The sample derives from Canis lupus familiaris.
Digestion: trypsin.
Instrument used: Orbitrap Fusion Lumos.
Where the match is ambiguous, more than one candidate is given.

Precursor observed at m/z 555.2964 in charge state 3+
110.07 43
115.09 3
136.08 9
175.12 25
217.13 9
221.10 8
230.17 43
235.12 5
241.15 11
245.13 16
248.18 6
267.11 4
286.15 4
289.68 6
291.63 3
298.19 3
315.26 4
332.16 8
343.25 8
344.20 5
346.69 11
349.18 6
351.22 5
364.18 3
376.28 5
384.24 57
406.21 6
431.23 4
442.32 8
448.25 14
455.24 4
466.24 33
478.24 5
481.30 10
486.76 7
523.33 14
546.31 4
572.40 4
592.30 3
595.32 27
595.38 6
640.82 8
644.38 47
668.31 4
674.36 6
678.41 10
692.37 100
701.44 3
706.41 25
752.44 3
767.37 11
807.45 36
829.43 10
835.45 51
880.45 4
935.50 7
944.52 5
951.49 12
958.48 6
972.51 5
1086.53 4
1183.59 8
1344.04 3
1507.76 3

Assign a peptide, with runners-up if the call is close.
(tmt)-PGPPQEHPFVSSR
Chance of being right: 99%

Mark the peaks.
110.07 is H immonium, 175.12 is y1, 230.17 is intact tag, 235.12 is internal-HP, 245.13 is y2-NH3, 267.11 is internal-EH, 332.16 is y3-NH3, 344.20 is internal-PFV, 346.69 is y6++, 349.18 is y3, 384.24 is b2, 406.21 is y7-H2O++, 431.23 is y4-NH3, 448.25 is y4, 478.24 is b7-NH3++, 481.30 is b3, 486.76 is b7++, 592.30 is y10++, 595.32 is y5, 640.82 is y11++, 674.36 is y6-H2O, 678.41 is a5, 692.37 is y6, 706.41 is b5, 807.45 is a6, 829.43 is y7, 835.45 is b6, 944.52 is a7, 958.48 is y8, 972.51 is b7, 1086.53 is y9, 1183.59 is y10

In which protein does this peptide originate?
Protein transport protein SEC23 (POLR3F, A0A8P0SXD8), residues 239 to 251 (other genes whose proteins hold it: 5).